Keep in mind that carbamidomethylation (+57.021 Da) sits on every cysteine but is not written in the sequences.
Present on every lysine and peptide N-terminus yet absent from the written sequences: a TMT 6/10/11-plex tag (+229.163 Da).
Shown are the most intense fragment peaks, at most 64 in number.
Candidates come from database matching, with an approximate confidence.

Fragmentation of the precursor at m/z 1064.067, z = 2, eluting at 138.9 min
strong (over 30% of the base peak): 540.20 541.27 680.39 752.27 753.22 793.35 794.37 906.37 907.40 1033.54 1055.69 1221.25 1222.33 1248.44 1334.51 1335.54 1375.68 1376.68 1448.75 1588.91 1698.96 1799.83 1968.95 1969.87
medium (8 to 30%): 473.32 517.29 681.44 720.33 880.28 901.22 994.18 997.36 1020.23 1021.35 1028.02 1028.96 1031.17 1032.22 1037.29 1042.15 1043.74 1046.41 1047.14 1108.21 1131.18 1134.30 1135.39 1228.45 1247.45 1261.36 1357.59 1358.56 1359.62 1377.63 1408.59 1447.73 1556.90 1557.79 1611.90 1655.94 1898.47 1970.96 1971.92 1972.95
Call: VTSYIINNLQPDTTYR, very high
Mods: only the fixed ones | Molecular formula: C92[13C]4H152N23[15N]O30 | Share of listed intensity explained: 33% | Protein match: Fibronectin type-III domain-containing protein 3A (FNDC3A, Q9Y2H6) | Position in protein: 910-925
Fragment assignments:
517.29 → b3+
540.20 → y4+
541.27 → y4+ isotope
680.39 → b4+
681.44 → b4+ isotope
752.27 → y6+
753.22 → y6+ isotope
793.35 → b5+
794.37 → b5+ isotope
880.28 → y7+
906.37 → b6+
1334.51 → y11+
1357.59 → b10-H2O+
1358.56 → b10-NH3+
1359.62 → b10-NH3+ isotope
1375.68 → b10+
1447.73 → y12+

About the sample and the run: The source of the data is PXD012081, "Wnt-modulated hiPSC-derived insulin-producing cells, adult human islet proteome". This sample is of Homo sapiens origin. Conditions of this sample: run type: fraction series; material: hiPSC-derived pancreatic endocrine cells and adult pancreatic islets (mixed in TMT pool); extract: basic pH reversed-phase peptide fraction. Digestion was done with trypsin. Acquisition: CID on Orbitrap Fusion. Low-resolution MS/MS; allow 0.5 m/z on fragment masses.